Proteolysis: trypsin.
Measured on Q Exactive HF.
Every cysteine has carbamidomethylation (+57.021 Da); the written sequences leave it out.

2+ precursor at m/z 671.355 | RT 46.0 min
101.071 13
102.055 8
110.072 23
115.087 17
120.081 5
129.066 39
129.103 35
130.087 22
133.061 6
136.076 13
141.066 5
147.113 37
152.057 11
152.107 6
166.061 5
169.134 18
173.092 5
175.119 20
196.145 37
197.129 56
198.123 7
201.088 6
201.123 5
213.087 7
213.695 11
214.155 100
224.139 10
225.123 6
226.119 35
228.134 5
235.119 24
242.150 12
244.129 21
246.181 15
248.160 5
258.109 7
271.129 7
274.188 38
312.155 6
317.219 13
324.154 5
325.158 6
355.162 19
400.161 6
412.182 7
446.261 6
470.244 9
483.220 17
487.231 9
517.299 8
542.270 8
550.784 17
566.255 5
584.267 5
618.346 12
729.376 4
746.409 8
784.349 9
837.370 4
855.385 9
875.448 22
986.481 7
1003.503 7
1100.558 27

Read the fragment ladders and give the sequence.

The precursor sits at m/z 671.355 with charge 2+, so the neutral mass is 1340.695 Da.

y series, read from the C-terminus, beginning at water plus a proton (19.018):
y1 147.113: +128.095 = K
y2 246.181: +99.068 = V
y3 317.219: +71.038 = A
y4 446.261: +129.042 = E
y5 517.299: +71.038 = A
y6 618.346: +101.047 = T
y7 746.409: +128.063 = Q
y8 875.448: +129.039 = E
y9 1003.503: +128.055 = Q
y10 1100.558: +97.055 = P
MH+ minus the last y ion: 241.14 = a gap that fits L/I + Q (order open)

Result: <gap 241.14>PQEQTAEAVK, incomplete where a mass is shown.

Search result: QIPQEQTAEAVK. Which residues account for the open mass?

The gap of 241.14 is QI, calculated 241.143.
The whole peptide comes to 1340.694 Da, against 1340.695 measured.

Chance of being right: 99%
Peak annotations:
101.071 → a1+
102.055 → imm E
129.103 → y1-H2O+
130.087 → y1-NH3+
147.113 → y1+
214.155 → a2+
224.139 → b2-H2O+
225.123 → b2-NH3+
242.150 → b2+
246.181 → y2+
317.219 → y3+
355.162 → internal PQE
446.261 → y4+
483.220 → internal PQEQ
517.299 → y5+
542.270 → y10-NH3++
550.784 → y10++
584.267 → internal PQEQT
618.346 → y6+
729.376 → y7-NH3+
746.409 → y7+
875.448 → y8+
986.481 → y9-NH3+
1003.503 → y9+
1100.558 → y10+